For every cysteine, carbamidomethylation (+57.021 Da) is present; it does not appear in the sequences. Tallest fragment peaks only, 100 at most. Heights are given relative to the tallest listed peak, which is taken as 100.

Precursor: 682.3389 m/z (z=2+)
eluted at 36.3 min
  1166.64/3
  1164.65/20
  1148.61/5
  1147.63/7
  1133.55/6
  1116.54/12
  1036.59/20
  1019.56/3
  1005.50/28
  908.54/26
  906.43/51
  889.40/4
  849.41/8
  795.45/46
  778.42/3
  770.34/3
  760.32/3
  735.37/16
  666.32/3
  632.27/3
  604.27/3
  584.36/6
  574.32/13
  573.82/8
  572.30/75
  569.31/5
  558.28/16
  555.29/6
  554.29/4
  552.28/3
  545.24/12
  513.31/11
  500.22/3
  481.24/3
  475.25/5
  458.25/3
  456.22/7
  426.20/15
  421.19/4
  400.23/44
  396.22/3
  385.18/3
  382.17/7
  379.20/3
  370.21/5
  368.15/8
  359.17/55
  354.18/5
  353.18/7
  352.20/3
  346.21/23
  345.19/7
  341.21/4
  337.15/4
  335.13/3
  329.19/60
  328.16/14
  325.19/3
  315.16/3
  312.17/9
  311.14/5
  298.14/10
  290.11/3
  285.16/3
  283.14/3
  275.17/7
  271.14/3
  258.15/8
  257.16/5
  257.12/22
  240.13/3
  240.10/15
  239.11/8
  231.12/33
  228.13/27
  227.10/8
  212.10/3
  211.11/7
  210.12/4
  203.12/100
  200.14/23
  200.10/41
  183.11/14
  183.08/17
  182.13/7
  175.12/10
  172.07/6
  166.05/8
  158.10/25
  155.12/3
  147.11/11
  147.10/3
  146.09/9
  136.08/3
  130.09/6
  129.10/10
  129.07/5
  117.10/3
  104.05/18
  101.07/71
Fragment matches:
- 147.11: y1 +K
- 275.17: y2 +Q
- 346.21: y3 +A
- 475.25: y4 +E
- 572.30: y5 +P
- 735.37: y6 +Y
- 849.41: y7 +N
- 906.43: y8 +G
- 1005.50: y9 +V
- 1133.55: y10 +Q
- 231.12: b2 +MV
- 359.17: b3 +Q
- 458.25: b4 +V
- 129.10: y1-H2O
- 130.09: y1-NH3
- 258.15: y2-NH3
- 554.29: y5-H2O
- 889.40: y8-NH3
- 1116.54: y10-NH3
- 558.28: y10-H2O++
- 203.12: a2
- 271.14: int. VGN
- 285.16: int. QVG
- 298.14: int. PEA
- 335.13: int. GNY
- 426.20: int. PEAQ
- 101.07: immonium Q
- 104.05: immonium M
- 136.08: immonium Y
Best hit: MVQVGNYPEAQK - very strong
Chemical formula: C59H94N16O19S
Theoretical neutral mass: 1362.6602 Da
Mass error: +2.2 ppm
Matched intensity: 46%
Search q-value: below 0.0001
Observed mass: 1362.663 Da
Order not fixed by the main ion series: M1-V2
Likely co-fragmented peptide: AQQQLNPALAPGR/2 at m/z 682.38, with y1 175.12, b2 200.10, b3 328.16, y3 329.19, y4 400.23, b4 456.22, y5 513.31, b5 569.31, y8 795.45, y10 1036.59, y11 1164.65

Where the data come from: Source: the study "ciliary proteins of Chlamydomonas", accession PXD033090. Taxonomy: Chlamydomonas reinhardtii. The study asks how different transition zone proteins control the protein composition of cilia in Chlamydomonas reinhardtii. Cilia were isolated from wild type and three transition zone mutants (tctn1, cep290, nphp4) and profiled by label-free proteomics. The sample: strain: 21gr (CC-1690, mt+); genotype: wild type; material: cilia. The peptides come from proteins digested with trypsin. Spectra from Q Exactive HF, fragmentation method HCD.